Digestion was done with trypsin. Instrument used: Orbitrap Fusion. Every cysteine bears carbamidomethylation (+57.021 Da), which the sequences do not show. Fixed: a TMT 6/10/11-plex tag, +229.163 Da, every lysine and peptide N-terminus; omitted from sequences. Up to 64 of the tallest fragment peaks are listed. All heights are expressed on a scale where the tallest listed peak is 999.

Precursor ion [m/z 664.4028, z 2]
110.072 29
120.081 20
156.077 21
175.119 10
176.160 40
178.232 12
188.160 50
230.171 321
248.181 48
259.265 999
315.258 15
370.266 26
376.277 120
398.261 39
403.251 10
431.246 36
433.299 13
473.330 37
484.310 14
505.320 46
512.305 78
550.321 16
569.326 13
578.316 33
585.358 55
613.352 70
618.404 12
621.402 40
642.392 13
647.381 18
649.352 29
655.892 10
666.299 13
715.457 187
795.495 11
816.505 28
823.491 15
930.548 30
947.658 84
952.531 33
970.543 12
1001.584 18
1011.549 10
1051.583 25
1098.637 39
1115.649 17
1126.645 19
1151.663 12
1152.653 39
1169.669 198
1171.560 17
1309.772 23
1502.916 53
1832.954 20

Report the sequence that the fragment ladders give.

The precursor ion at m/z 664.4028 carries charge 2+, so its neutral mass is 1326.791 Da.

y ions in order from the C-terminus, measured from water plus a proton (19.018):
y1 376.277: +357.259 = K(+229.16)
y2 505.320: +129.043 = E
y3 618.404: +113.084 = L/I
y4 715.457: +97.053 = P
y5 816.505: +101.048 = T
y6 930.548: +114.043 = N
y7 1001.584: +71.036 = A
Intact peptide (MH+) less the final y ion: 326.21 = P with the terminal +229.16

b fragments, read from the N-terminus, starting with one proton (1.007):
b2 398.261: +397.254 = a gap that could be A + P, after taking off the terminal +229.16
b3 512.305: +114.044 = N
b4 613.352: +101.047 = T
b6 823.491: +210.139 = a gap that could be L/I + P
b7 952.531: +129.040 = E
How far from the last b ion to MH+ minus water? 357.26 = K(+229.16)

We match the spectrum to PANTPLEK, calculated mass 1326.791 Da. The steps do not tell L from I, so the letters chosen there are not shown by the ladders.

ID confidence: near certain, 99%
Peaks accounted for: 376.277 y1 +K, 505.320 y2 +E, 618.404 y3 +L, 715.457 y4 +P, 816.505 y5 +T, 930.548 y6 +N, 1001.584 y7 +A, 398.261 b2 +PA, 512.305 b3 +N, 613.352 b4 +T, 823.491 b6 +PL, 952.531 b7 +E, 370.266 a2, 484.310 a3, 585.358 a4, 795.495 a6, 655.892 p-17^2+, 230.171 cleaved tag